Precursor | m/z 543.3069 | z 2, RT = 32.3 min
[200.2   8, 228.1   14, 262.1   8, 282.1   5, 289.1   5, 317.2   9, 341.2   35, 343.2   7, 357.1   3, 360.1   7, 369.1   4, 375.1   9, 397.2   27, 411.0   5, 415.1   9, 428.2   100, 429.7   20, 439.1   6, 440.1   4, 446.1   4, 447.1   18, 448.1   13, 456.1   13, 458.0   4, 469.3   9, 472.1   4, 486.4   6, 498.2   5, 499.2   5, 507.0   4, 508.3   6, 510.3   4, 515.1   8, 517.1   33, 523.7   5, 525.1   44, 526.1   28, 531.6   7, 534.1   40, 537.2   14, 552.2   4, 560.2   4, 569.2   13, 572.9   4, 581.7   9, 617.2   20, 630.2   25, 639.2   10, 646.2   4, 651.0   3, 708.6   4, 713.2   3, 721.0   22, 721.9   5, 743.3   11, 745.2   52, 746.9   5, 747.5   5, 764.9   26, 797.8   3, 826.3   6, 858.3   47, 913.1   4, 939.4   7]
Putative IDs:
#1 NLIQGISAGGR | 0.99
Chemical formula: C45H80N16O15
Calculated mass: 1084.5989 Da
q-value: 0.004
Neutral mass: 1084.599 Da
Order taken from the database: N1-L2, G9-R11
Labelled peaks:
[200.2   8 a2, 228.1   14 b2, 262.1   8 ?, 282.1   5 ?, 289.1   5 y3, 317.2   9 ?, 341.2   35 b3, 343.2   7 ?, 357.1   3 ?, 360.1   7 y4, 369.1   4 ?, 375.1   9 ?, 397.2   27 ?, 411.0   5 ?, 415.1   9 ?, 428.2   100 ?, 429.7   20 y9++, 439.1   6 ?, 440.1   4 ?, 446.1   4 ?, 447.1   18 y5, 448.1   13 ?, 456.1   13 ?, 458.0   4 ?, 469.3   9 b4, 472.1   4 ?, 486.4   6 ?, 498.2   5 a5, 499.2   5 ?, 507.0   4 ?, 508.3   6 b5-H2O, 510.3   4 ?, 515.1   8 ?, 517.1   33 ?, 523.7   5 ?, 525.1   44 ?, 526.1   28 ?, 531.6   7 ?, 534.1   40 p-H2O++, 537.2   14 ?, 552.2   4 ?, 560.2   4 y6, 569.2   13 ?, 572.9   4 ?, 581.7   9 ?, 617.2   20 y7, 630.2   25 ?, 639.2   10 b6, 646.2   4 ?, 651.0   3 ?, 708.6   4 ?, 713.2   3 ?, 721.0   22 ?, 721.9   5 ?, 743.3   11 ?, 745.2   52 y8, 746.9   5 ?, 747.5   5 ?, 764.9   26 ?, 797.8   3 ?, 826.3   6 a9, 858.3   47 y9, 913.1   4 ?, 939.4   7 ?]

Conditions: Enzymatic digestion was performed using trypsin. Tandem mass spectra were obtained on Orbitrap Fusion Lumos by means of CID fragmentation. Fragment masses are of low resolution, good to about 0.5 m/z.